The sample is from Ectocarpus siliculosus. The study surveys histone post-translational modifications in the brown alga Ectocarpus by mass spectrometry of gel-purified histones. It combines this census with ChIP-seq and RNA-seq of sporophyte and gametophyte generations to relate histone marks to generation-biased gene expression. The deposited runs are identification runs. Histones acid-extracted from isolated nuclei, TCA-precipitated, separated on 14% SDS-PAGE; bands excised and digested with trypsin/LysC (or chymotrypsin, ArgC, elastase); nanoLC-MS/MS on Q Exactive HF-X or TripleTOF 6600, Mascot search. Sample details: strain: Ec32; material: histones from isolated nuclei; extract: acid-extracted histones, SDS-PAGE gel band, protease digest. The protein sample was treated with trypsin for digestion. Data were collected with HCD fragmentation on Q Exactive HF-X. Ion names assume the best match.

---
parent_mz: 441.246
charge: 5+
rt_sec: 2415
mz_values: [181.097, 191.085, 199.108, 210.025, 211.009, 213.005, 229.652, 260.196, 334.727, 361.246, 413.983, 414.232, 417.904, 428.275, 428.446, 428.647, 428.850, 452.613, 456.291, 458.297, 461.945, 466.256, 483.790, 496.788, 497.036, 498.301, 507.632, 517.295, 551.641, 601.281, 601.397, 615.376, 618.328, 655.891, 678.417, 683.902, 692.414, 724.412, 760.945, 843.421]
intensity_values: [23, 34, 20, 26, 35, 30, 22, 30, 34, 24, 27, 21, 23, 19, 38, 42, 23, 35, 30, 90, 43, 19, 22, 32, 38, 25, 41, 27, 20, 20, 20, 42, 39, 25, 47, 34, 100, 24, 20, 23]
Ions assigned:
191.085 → a2
229.652 → y4²⁺
260.196 → y2
361.246 → y3
428.446 → precursor-CH4SO⁵⁺
428.647 → precursor-CH4SO⁵⁺ M+1
428.850 → precursor-CH4SO⁵⁺ M+2
458.297 → y4
618.328 → y5
724.412 → b13²⁺
Peptide: M[+15.9949]APRPTQLLRPAVHC[+57.0215]PTIK 90%
Chemical formula: C96H164N30O25S2 | Calculated mass: 2201.1925 Da | Explained intensity: 28% | Bonds covered: 5 of 18 | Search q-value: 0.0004 | From protein: 60S ribosomal protein L13 (Esi_0084_0036, D7G7K6) | Protein positions: 45-63 | Observed mass: 2201.194 Da